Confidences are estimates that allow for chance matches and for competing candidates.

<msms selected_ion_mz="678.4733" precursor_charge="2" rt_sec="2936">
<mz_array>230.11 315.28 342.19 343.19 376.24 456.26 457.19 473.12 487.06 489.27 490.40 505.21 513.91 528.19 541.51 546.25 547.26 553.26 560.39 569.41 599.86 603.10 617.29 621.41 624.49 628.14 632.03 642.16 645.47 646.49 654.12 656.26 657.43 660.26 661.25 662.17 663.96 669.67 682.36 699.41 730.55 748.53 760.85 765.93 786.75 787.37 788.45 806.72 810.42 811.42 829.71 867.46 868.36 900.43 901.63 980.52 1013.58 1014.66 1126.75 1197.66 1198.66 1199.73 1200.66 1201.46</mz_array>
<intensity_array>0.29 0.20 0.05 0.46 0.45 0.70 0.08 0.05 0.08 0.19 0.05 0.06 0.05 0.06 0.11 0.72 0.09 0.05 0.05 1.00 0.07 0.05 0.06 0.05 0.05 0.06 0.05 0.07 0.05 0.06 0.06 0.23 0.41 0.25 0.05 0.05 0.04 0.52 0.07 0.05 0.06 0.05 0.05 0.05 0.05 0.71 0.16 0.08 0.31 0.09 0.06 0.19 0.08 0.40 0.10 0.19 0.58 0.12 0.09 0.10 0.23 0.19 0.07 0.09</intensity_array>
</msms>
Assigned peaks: 376.24 [y1 +K(tmt)]; 489.27 [y2 +L]; 546.25 [y3 +G]; 787.37 [y5 +LQ]; 900.43 [y6 +I]; 1013.58 [y7 +L]; 343.19 [b1 +(tmt)-I]; 456.26 [b2 +L]; 569.41 [b3 +I]; 682.36 [b4 +L]; 810.42 [b5 +Q]; 867.46 [b6 +G]; 980.52 [b7 +L]; 528.19 [y3-18]; 315.28 [a1]; 669.67 [precursor-18^2]; 457.19 [b2 isotope]; 490.40 [y2 isotope]; 547.26 [y3 isotope]; 788.45 [y5 isotope]; 811.42 [b5 isotope]; 868.36 [b6 isotope]; 901.63 [y6 isotope]; 1014.66 [y7 isotope]
Best match: (tmt)-ILILQGLK(tmt)
Confidence: 0.99
Modifications: a TMT 6/10/11-plex tag on the N-terminus and a TMT 6/10/11-plex tag on K8; Chemical formula: C59[13C]8H120N12[15N]2O14; Monoisotopic mass: 1354.9318 Da; Precursor error: +0.2 ppm; Explained intensity: 67%; Backbone bonds with an ion: 7 of 7; Observed mass: 1354.932 Da; Residues the ladder does not order: none

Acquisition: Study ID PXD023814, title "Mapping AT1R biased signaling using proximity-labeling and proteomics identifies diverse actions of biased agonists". This one is from Homo sapiens. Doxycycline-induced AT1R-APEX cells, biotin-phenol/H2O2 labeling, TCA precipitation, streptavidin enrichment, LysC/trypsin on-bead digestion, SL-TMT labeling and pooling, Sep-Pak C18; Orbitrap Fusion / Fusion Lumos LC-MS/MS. Recorded for this sample: material: cells (streptavidin-enriched proximity-labeled proteins); genotype: doxycycline-inducible AT1R-APEX overexpression; extract: biotin-streptavidin enrichment; method: TMT multiplexed labeling, Orbitrap. The proteins were cleaved with trypsin. Fragmentation mode: CID. Low-resolution MS/MS; allow 0.5 m/z on fragment masses.